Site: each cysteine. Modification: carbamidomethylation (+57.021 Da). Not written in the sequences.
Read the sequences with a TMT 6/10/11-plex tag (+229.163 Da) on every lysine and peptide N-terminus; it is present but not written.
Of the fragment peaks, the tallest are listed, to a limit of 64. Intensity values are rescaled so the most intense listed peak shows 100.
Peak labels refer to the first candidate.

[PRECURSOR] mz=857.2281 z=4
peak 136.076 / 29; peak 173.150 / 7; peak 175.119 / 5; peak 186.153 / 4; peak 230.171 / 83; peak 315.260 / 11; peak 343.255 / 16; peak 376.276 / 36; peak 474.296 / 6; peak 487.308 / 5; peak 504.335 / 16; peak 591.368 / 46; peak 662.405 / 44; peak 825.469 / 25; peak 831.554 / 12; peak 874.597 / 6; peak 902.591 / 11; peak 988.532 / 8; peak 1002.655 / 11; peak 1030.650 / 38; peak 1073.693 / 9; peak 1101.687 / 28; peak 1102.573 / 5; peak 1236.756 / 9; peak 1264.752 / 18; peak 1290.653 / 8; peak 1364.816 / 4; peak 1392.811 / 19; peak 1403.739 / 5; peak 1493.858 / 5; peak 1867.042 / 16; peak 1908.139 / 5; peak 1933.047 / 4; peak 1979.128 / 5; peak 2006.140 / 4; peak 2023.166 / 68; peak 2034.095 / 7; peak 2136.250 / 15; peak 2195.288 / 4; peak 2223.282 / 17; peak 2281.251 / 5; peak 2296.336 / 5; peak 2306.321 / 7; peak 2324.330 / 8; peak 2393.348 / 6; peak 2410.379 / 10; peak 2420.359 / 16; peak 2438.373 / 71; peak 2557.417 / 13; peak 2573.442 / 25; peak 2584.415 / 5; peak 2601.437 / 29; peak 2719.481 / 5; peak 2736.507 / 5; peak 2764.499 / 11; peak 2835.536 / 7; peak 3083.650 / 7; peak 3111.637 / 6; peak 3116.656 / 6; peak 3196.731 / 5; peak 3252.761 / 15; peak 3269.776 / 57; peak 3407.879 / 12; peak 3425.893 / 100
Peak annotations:
376.276: y1
504.335: y2
591.368: y3
662.405: y4
825.469: y5
988.532: y6
1102.573: y7
1290.653: y9
1403.739: y10
1933.047: y13
2034.095: y14
3083.650: y21
343.255: b1
474.296: b2
831.554: b3
902.591: b4
1030.650: b5
1101.687: b6
1264.752: b7
1392.811: b8
1493.858: b9
1908.139: b11
2023.166: b12
2136.250: b13
2223.282: b14
2324.330: b15
2438.373: b16
2601.437: b17
2764.499: b18
2835.536: b19
487.308: y2-NH3
2006.140: b12-NH3
2306.321: b15-H2O
2420.359: b16-H2O
2584.415: b17-NH3
315.260: a1
874.597: a4
1002.655: a5
1073.693: a6
1236.756: a7
1364.816: a8
2195.288: a14
2296.336: a15
2410.379: a16
2573.442: a17
2736.507: a18
3425.893: prec
136.076: immonium Y
230.171: cleaved tag
Best candidate: IMKAQAYQTGKDISTNYYASQK (prob. 99%)
Modified residues: only the fixed ones; Chemical formula: C142[13C]16H253N33[15N]4O44S; Theoretical neutral mass: 3424.8836 Da; Explained intensity: 85%; Cleavages seen: 20 of 21; Protein match: Endoplasmin (HSP90B1, P14625); Location: 661-682; Organism: Homo sapiens; Precursor neutral mass: 3424.883 Da; Stretches of unproven order: G10-K11

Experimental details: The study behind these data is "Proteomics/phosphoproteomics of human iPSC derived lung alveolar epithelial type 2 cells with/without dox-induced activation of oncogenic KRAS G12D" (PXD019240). Source organism: Homo sapiens. Experimental condition: strain: iPSC line with NKX2-1 GFP and SFTPC tdTomato reporters; material: iPSC-derived alveolar epithelial type 2 cells; genotype: doxycycline-inducible KRAS G12D in AAVS1; extract: whole proteome; tmt mix: doxycycline vs vehicle. Digestion enzyme: trypsin. Data were collected on Q Exactive HF-X. Fragments with a clear isotope pattern were recalculated as singly charged ions.